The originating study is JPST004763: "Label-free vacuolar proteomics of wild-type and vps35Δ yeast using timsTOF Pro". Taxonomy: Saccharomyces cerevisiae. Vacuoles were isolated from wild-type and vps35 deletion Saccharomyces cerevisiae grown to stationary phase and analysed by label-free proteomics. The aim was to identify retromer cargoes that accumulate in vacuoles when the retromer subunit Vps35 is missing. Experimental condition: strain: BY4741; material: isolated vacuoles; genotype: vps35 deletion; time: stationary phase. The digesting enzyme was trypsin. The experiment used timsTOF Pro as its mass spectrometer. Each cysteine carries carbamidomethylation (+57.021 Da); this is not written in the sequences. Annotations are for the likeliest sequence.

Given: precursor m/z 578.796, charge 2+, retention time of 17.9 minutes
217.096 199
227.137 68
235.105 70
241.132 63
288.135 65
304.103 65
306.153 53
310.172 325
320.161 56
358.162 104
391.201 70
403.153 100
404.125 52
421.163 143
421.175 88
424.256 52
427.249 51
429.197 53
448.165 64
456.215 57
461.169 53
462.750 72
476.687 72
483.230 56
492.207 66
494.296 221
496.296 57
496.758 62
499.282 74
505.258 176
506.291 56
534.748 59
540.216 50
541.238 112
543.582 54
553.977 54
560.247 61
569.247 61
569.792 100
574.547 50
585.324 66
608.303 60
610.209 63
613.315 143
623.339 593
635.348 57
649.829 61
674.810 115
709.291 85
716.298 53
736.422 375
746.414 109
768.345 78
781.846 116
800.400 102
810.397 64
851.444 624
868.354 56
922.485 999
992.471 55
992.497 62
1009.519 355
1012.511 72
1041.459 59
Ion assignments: y2 at 310.17 | y4 at 494.30 | y5 at 623.34 | y6 at 736.42 | y7 at 851.44 | y8 at 922.49 | y9 at 1009.52 | y9++ at 505.26 | b2 at 235.11 | b4 at 421.18 | y9-NH3 at 992.50 | y9-NH3++ at 496.76 | b2-H2O at 217.10 | b3-H2O at 288.14 | b9-H2O at 992.47 | precursor-H2O++ at 569.79 | int. DIE at 358.16 | int. ADIE at 429.20
Suggested sequence: FSADIEALYK
Reliability: near certain, 99%
Mods: none
Molecular formula: C54H81N11O17
Cleavages seen: 7 of 9
Taxon: Saccharomyces cerevisiae
Residues the ladder does not order: A7-L8, Y9-K10